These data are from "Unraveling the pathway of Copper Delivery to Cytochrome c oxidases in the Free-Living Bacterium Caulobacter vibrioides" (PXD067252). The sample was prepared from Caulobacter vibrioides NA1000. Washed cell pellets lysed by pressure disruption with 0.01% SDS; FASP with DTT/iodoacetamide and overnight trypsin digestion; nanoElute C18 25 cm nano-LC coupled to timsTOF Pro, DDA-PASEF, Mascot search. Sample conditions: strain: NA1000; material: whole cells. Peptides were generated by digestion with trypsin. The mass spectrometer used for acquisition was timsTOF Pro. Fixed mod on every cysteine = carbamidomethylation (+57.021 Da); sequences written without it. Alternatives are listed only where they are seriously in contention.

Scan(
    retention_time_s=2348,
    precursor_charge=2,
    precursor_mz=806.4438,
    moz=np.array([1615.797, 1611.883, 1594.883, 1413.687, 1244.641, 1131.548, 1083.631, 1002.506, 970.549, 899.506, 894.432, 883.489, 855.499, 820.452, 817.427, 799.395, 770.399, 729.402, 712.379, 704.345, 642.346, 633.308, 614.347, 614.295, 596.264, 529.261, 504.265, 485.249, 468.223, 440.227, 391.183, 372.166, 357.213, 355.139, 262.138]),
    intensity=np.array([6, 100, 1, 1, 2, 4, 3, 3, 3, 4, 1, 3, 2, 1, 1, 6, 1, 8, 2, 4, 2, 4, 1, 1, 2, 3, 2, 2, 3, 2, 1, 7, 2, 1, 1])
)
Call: KLDGDIAGLPGVFGPR - 90%
Modified residues: none | Molecular formula: C73H118N20O21 | Error: -3.1 ppm | Share of listed intensity explained: 69% | Backbone bonds with an ion: 6 of 15 | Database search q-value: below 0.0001 | From protein: Methyltransferase (CCNA_01056, A0A0H3C6D5) | Measured neutral mass: 1610.873 Da | Stretches of unproven order: K1-D3, G4-D5, P10-R16
Peak identities:
y7 729.402
y9 +GL 899.506
y10 +A 970.549
y11 +I 1083.631
b3 +KLD 357.213
b5 +GD 529.261
b6 +I 642.346
b8 +AG 770.399
b9 +L 883.489
y7-NH3 712.379
a6 614.347
precursor 1611.883